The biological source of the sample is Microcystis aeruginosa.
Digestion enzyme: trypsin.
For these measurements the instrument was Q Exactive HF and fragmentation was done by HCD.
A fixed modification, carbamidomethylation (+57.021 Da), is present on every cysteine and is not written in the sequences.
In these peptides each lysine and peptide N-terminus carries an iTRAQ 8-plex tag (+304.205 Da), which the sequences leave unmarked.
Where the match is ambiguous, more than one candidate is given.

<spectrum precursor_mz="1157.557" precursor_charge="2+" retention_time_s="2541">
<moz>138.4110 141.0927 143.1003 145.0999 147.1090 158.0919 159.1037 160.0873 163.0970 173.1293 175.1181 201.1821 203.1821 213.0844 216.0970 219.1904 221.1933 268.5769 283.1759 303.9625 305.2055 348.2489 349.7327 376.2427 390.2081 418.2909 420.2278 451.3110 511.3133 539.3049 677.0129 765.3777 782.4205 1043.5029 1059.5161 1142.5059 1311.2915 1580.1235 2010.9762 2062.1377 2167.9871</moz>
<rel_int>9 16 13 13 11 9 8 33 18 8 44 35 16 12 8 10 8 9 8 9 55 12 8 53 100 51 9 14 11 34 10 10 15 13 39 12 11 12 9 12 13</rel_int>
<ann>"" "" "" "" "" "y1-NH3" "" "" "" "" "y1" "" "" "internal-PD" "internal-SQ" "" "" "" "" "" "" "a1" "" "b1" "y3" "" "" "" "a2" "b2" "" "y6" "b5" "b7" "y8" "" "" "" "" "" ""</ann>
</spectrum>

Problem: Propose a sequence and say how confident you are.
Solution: AYTAACTPDFFLFDSQR
Probability correct: 99%

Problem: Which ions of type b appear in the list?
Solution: b1, b2, b5 and b7.

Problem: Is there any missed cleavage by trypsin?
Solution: None were missed.

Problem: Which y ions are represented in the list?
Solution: y1, y3, y6 and y8.

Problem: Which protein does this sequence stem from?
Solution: Thioredoxin domain-containing protein (MAE_59730, B0JJ87), residues 116 to 132.